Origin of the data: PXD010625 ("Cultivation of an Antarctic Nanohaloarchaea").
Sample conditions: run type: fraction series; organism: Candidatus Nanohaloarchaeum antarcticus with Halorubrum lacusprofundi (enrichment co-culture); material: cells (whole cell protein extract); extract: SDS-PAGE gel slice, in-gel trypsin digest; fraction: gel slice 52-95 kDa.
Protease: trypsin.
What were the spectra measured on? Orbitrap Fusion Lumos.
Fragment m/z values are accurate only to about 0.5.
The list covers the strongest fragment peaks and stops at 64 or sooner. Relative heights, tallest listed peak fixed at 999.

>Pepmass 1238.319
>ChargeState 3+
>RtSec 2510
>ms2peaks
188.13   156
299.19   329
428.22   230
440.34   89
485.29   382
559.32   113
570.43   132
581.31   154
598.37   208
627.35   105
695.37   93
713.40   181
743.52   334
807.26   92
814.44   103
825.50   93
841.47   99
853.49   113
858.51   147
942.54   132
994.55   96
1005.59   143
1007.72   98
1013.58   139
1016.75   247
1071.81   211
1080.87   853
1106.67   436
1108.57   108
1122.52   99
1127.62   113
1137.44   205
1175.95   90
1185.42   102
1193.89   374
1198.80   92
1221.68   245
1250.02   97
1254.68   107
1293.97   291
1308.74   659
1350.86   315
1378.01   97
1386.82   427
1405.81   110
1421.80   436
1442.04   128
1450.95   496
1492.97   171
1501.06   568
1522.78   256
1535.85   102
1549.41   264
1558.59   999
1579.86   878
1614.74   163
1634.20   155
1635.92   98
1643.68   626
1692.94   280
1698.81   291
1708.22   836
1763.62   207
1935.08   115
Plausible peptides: {"[Carbamidomethyl]-LQEGIDTGAANSILIKPNQIGTLSDTFDAIELAAR": 0.65}
Observed mass: 3711.935 Da
Labelled peaks: 1558.59 (y30^2), 1579.86 (y15), 1080.87 (y20^2), 1708.22 (y33^2), 1308.74 (y12), 1643.68 (y32^2), 1501.06 (y29^2), 1421.80 (y13), 1106.67 (y10), 485.29 (b4), 1193.89 (y22^2), 743.52 (y7), 299.19 (b2), 1350.86 (y25^2), 1293.97 (y24^2), 1698.81 (b32^2 or y33-H2O^2), 1692.94 (y16), 1549.41 (y30-H2O^2), 1522.78 (y14), 1016.75 (y19^2), 1221.68 (y11), 428.22 (b3), 1071.81 (y20-H2O^2), 598.37 (b5), 1137.44 (y21^2), 713.40 (b6), 1614.74 (y31^2), 581.31 (b5-NH3), 858.51 (y8), 1005.59 (y9), 1013.58 (b10), 942.54 (b9), 1935.08 (y18), 853.49 (b8-H2O), 1127.62 (b11), 559.32 (y5), 814.44 (b7), 1535.85 (b15-H2O), 841.47 (y8-NH3 or b16^2), 1007.72 (y19-H2O^2), 695.37 (b6-H2O)